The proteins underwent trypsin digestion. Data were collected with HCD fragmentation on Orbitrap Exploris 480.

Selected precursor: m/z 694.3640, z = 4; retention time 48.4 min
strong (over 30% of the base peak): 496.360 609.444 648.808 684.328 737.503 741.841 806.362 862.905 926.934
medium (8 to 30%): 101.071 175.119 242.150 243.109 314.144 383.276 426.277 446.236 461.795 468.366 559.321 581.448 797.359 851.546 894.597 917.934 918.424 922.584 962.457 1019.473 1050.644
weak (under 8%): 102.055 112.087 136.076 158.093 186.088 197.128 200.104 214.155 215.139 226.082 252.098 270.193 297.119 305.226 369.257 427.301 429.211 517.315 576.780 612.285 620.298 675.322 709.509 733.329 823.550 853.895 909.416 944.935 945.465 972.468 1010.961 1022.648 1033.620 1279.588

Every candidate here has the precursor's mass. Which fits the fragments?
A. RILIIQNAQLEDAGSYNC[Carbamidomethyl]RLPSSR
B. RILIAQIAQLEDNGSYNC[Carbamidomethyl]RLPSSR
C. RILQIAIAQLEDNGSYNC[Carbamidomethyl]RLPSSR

Chosen: A (RILIIQNAQLEDAGSYNC[Carbamidomethyl]RLPSSR).

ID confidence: 99%
Matched peaks: 101.07 imm. Q, 102.06 imm. E, 112.09 imm. R-NH3, 136.08 imm. Y, 158.09 y(1)-NH3, 175.12 y(1), 186.09 int. NA, 200.10 int. AQ, 214.16 int. IQ-CO, 242.15 int. IQ, 243.11 int. QN, 270.19 b(2), 305.23 b(5)++, 314.14 int. QNA, 369.26 b(6)++, 383.28 b(3), 426.28 b(7)++, 429.21 y(4)-NH3, 446.24 y(4), 461.80 b(8)++, 468.37 a(4), 496.36 b(4), 517.32 b(9)-NH3++, 559.32 y(5), 576.78 y(9)++, 581.45 a(5), 609.44 b(5), 620.30 y(10)++, 648.81 y(11)++, 675.32 y(12)-H2O++, 684.33 y(12)++, 709.51 a(6), 733.33 y(13)-NH3++, 737.50 b(6), 741.84 y(13)++, 797.36 y(14)-H2O++, 806.36 y(14)++, 823.55 a(7), 851.55 b(7), 853.90 y(15)-H2O++, 862.91 y(15)++, 917.93 y(16)-H2O++, 918.42 y(16)-NH3++, 922.58 b(8), 926.93 y(16)++, 962.46 y(17)++, 972.47 y(8)-NH3, 1010.96 y(18)-NH3++, 1019.47 y(18)++, 1022.65 a(9), 1033.62 b(9)-NH3, 1050.64 b(9), 1279.59 y(11)-NH3